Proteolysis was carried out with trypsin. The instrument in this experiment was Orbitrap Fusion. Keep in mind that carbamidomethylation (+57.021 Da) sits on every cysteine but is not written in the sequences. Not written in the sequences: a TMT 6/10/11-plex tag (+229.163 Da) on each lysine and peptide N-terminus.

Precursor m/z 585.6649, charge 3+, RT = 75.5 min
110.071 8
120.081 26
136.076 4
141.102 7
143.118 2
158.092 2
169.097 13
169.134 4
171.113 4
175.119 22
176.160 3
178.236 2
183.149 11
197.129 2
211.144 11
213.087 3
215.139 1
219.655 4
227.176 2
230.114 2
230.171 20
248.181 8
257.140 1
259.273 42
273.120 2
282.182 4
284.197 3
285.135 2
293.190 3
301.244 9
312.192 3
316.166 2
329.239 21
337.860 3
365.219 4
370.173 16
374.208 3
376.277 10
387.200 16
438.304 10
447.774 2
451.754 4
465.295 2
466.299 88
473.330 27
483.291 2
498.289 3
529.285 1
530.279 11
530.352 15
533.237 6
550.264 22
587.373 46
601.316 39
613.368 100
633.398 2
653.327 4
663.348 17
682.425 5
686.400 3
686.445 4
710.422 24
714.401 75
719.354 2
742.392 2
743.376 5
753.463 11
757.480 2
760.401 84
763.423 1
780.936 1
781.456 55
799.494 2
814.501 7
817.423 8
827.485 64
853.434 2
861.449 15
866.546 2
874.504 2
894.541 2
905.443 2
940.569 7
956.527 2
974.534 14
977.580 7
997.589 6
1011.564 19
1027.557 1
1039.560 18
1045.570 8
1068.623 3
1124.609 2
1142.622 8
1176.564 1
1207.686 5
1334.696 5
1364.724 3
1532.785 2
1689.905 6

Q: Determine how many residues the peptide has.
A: A total of 13 residues.

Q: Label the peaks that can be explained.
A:
y1: 175.12
y3: 387.20
y4: 550.26
y5: 663.35
y6: 760.40
y7: 861.45
y8: 974.53
y9: 1045.57
y10: 1142.62
b1: 329.24
b2: 466.30
b3: 613.37
b4: 710.42
b5: 781.46
b6: 894.54
b6++: 447.77
y1-NH3: 158.09
y2-NH3: 273.12
y3-NH3: 370.17
y4-NH3: 533.24
y6-H2O: 742.39
y6-NH3: 743.38
y8-H2O: 956.53
y9-H2O: 1027.56
y10-H2O: 1124.61
b7-H2O: 977.58
a1: 301.24
a2: 438.30
a4: 682.43
a5: 753.46
a6: 866.55
internal PA-CO: 141.10
internal PA: 169.10
internal PL-CO: 183.15
internal LT-H2O: 197.13
internal PL: 211.14
internal PD: 213.09
internal LT: 215.14
internal HF-CO: 257.14
internal PAL: 282.18
internal HF: 285.14
internal LTP: 312.19
internal FPA: 316.17
internal PLY: 374.21
imm H: 110.07
imm F: 120.08
imm Y: 136.08
tag ion: 230.17

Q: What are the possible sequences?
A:
1) VHFPALTPLYPDR: 99%

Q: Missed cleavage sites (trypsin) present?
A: No missed cleavages.

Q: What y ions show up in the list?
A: y1, y3, y4, y5, y6, y7, y8, y9 and y10.

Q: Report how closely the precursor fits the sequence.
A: Against the calculated m/z of 585.6646, the error is +0.6 ppm.

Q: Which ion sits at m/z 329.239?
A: Peak m/z 329.239 -> b1: the first residue (V), charge 1+.